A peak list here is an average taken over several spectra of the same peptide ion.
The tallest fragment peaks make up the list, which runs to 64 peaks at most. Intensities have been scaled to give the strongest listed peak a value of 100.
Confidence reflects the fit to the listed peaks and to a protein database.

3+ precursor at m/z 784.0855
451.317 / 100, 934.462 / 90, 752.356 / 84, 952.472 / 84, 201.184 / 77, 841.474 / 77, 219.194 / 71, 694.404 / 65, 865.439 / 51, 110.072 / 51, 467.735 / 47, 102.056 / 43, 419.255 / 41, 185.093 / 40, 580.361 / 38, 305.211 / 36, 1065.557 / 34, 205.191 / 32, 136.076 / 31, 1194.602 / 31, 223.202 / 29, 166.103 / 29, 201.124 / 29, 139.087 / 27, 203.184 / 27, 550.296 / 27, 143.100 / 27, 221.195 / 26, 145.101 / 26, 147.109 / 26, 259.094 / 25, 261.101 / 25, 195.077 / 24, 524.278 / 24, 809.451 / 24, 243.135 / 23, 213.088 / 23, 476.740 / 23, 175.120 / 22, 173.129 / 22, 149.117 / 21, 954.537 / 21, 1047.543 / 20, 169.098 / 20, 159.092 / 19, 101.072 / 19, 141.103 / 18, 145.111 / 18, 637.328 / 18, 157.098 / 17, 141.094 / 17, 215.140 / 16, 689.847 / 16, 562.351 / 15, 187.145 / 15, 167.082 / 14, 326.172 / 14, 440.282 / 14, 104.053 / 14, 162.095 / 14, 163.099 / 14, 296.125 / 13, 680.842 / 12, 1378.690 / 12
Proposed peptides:
  (+304.21)-NMSDLSLETTLFNEK(+304.21)	0.99
Cleavages seen: 12 of 14
From protein: L-lactate dehydrogenase (lldD, P33232)
Residues: 54-68
Residues whose order the peaks leave open: T9-L11
Fragment matches:
- 451.317: y1
- 934.462: b6-H2O
- 752.356: b4
- 952.472: b6
- 841.474: y4
- 694.404: y3
- 865.439: b5
- 102.056: immonium E
- 419.255: b1
- 580.361: y2
- 305.211: intact tag
- 1065.557: b7
- 1194.602: b8
- 201.124: LS internal
- 550.296: b2
- 243.135: LE internal
- 173.129: LS-CO internal
- 1047.543: b7-H2O
- 637.328: b3
- 215.140: TL internal
- 562.351: y2-H2O
- 187.145: TL-CO internal
- 104.053: immonium M
- 1378.690: b10-H2O

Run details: The material is from Escherichia coli. Note that fragmentation was by HCD.